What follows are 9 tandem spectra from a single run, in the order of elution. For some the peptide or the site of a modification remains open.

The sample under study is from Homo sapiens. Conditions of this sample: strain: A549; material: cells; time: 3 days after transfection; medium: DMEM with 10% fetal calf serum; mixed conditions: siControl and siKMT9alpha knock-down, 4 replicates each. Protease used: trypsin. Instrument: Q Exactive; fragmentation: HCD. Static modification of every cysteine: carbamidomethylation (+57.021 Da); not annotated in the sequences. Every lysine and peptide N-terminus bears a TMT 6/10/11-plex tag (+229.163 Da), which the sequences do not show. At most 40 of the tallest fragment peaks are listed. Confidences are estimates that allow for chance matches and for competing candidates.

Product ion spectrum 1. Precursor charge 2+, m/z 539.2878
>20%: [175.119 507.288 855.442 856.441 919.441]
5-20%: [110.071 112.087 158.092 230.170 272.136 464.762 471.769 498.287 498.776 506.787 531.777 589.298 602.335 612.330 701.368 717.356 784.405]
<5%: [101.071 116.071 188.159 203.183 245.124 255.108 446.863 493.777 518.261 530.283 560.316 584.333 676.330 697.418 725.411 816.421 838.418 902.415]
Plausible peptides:
  CQAQVSR (confidence 0.70)
  other (confidence 0.30)
Assigned peaks:
m/z 101.071: imm Q
m/z 112.087: imm R-NH3
m/z 158.092: y1-NH3
m/z 175.119: y1
m/z 230.170: whole tag
m/z 245.124: y2-NH3
m/z 518.261: b2
m/z 530.283: precursor-H2O++
m/z 560.316: y5
m/z 589.298: b3
m/z 717.356: b4
m/z 816.421: b5

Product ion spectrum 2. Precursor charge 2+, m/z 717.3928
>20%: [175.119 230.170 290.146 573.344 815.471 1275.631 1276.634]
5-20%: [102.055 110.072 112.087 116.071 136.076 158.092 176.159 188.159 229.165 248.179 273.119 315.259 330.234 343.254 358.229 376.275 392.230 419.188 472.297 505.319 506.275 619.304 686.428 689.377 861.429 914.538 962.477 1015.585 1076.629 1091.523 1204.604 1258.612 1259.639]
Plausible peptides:
  GMRALGVTEDR (confidence 0.70)
  other (confidence 0.30)
Assigned peaks:
m/z 102.055: imm E
m/z 112.087: imm R-NH3
m/z 158.092: y1-NH3
m/z 175.119: y1
m/z 230.170: whole tag
m/z 273.119: y2-NH3
m/z 290.146: y2
m/z 419.188: y3
m/z 619.304: y5
m/z 815.471: b6
m/z 914.538: b7
m/z 1015.585: b8
m/z 1259.639: b10

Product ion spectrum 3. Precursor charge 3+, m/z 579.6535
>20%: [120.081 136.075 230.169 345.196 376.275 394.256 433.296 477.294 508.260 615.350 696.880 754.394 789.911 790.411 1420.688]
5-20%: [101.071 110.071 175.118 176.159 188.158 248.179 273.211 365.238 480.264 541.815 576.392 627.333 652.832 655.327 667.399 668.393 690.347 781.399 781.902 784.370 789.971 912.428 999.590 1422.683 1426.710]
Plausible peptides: none found

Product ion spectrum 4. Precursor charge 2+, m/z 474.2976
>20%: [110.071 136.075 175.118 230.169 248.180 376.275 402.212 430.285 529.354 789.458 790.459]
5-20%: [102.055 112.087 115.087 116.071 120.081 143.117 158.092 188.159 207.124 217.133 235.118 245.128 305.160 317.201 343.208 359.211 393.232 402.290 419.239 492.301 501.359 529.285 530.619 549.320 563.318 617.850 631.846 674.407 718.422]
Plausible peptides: no confident match

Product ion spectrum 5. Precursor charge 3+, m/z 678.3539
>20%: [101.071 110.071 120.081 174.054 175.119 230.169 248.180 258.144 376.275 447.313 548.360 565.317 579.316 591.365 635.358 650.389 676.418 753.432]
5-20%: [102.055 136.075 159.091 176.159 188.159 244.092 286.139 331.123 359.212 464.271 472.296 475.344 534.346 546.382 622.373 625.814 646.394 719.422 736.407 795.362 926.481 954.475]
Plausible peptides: no confident match

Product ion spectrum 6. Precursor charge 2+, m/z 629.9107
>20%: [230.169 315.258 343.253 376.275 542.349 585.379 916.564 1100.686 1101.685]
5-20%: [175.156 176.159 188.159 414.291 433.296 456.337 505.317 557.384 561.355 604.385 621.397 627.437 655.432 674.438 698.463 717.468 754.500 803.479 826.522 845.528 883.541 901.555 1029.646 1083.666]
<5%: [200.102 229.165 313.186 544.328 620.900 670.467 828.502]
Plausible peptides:
  LLEIQGK (confidence 0.90)
Matched intensity: 59%; Protein: General transcription factor 3C polypeptide 4 (GTF3C4, Q9UKN8); Residues: 669-675; Stretches of unproven order: none
Assigned peaks:
m/z 230.169: whole tag
m/z 315.258: a1
m/z 343.253: b1
m/z 376.275: y1
m/z 433.296: y2
m/z 456.337: b2
m/z 544.328: y3-NH3
m/z 557.384: a3
m/z 561.355: y3
m/z 585.379: b3
m/z 620.900: precursor-H2O++
m/z 621.397: precursor-NH3++
m/z 670.467: a4
m/z 674.438: y4
m/z 698.463: b4
m/z 803.479: y5
m/z 826.522: b5
m/z 883.541: b6
m/z 916.564: y6

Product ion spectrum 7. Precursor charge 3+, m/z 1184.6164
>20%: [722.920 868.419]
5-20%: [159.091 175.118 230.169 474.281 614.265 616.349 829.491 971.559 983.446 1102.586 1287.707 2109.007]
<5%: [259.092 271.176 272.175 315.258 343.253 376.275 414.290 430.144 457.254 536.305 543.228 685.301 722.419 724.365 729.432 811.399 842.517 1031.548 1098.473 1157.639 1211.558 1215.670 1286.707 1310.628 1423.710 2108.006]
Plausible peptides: none found

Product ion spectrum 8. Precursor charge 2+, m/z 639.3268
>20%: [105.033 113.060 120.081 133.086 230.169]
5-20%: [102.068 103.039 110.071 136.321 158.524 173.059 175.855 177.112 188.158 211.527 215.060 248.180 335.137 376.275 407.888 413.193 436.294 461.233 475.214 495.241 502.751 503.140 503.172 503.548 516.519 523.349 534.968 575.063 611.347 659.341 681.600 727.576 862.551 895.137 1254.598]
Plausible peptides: not identified

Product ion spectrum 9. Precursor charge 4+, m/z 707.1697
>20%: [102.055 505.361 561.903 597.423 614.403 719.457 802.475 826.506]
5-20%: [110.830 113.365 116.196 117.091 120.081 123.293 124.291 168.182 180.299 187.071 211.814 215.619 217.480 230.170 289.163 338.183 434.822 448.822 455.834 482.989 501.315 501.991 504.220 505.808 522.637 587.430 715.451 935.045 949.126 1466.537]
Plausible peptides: no peptide assigned